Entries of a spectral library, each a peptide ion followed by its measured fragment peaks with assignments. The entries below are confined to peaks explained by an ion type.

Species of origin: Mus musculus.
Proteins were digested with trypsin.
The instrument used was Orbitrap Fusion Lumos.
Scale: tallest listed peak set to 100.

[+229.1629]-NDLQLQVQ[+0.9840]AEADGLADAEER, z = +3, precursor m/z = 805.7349
    101.071|6 [Q immonium]
    102.055|3 [E immonium]
    173.092|4 [int(Q[+0.9840]A-CO)]
    175.119|14 [y1]
    201.087|10 [int(Q[+0.9840]A)]
    201.123|2 [int(DL-CO)]
    228.134|4 [int(QV)]
    229.118|6 [int(DL)]
    230.170|3 [intact tag]
    242.150|15 [int(LQ)]
    244.093|2 [int(ADG)]
    287.135|3 [y2-NH3]
    300.155|4 [int(VQ[+0.9840]A)]
    304.161|16 [y2]
    312.119|4 [int(Q[+0.9840]AE-H2O)]
    330.129|2 [int(Q[+0.9840]AE)]
    344.213|3 [b1]
    357.177|4 [int(DLQ)]
    387.151|2 [int(AEAD)]
    433.204|4 [y3]
    459.240|26 [b2]
    504.241|35 [y4]
    572.324|29 [b3]
    619.268|15 [y5]
    672.388|7 [a4]
    690.305|25 [y6]
    700.382|100 [b4]
    785.472|5 [a5]
    803.389|7 [y7]
    813.466|37 [b5]
    860.410|49 [y8]
    913.529|4 [a6]
    924.499|2 [b6-NH3]
    941.524|42 [b6]
    958.414|2 [y9-NH3]
    975.437|27 [y9]
    1028.463|2 [y10-H2O]
    1040.592|10 [b7]
    1041.588|11 [b7 iso1]
    1046.474|23 [y10]
    1157.506|3 [y11-H2O]
    1169.635|7 [b8]
    1175.516|12 [y11]
    1246.553|9 [y12]
    1357.586|3 [y13-H2O]
    1375.599|5 [y13]
    1474.666|3 [y14]
Estimated confidence: 0.99